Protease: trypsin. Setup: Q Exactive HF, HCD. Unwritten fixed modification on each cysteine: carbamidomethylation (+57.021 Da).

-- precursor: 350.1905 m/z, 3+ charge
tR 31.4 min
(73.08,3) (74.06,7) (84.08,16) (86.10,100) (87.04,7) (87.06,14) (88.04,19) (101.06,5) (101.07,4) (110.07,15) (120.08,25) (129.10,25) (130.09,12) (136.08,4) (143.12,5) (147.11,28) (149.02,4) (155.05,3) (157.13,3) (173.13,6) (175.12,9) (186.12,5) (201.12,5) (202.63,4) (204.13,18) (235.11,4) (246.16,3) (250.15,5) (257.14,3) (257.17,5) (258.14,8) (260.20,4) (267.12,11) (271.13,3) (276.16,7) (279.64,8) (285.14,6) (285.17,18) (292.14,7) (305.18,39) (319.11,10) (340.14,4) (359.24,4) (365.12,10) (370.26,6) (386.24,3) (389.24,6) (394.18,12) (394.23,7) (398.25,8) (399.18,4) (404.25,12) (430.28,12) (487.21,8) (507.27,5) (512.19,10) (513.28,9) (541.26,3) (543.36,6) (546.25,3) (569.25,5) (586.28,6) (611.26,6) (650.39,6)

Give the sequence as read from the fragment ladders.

For precursor m/z 350.1905 and charge 3+: neutral mass 1047.550 Da.

The y series is read from the C-terminus and starts from water plus a proton (19.018):
y1 147.11: +128.09 = K
y2 204.13: +57.02 = G
y3 305.18: +101.05 = T
y4 404.25: +99.07 = V
y6 650.39: +246.14 = a gap that could be F + V
Delta mass, final y ion to intact peptide (MH+): 398.17 = a gap, not read here

b series, N-terminal end first, starting from the mass of a proton (1.007):
b ion 399.18: +398.17 = a gap, not read here
b ion 546.25: +147.07 = F

Between the cleavages of b 546.25 and y 404.25, by the precursor mass: 99.06 = V

The steps fix <gap 398.17>FVVTGK, where a mass stands for residues that they leave open.

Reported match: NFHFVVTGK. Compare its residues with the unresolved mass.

398.17: NFH, 398.170 by calculation
Peptide mass: 1047.550 Da (calculated).

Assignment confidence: high
Assigned peaks:
| m/z | ion |
|---|---|
| 147.11 | y1+ |
| 74.06 | y1++ |
| 204.13 | y2+ |
| 305.18 | y3+ |
| 404.25 | y4+ |
| 202.63 | y4++ |
| 650.39 | y6+ |
| 394.23 | y7++ |
| 399.18 | b3+ |
| 546.25 | b4+ |
| 129.10 | y1-H2O+ |
| 130.09 | y1-NH3+ |
| 186.12 | y2-H2O+ |
| 386.24 | y4-H2O+ |
| 87.06 | a1+ |
| 258.14 | int(VTG) |
| 84.08 | K-NH3 immonium |
| 110.07 | H immonium |
| 120.08 | F immonium |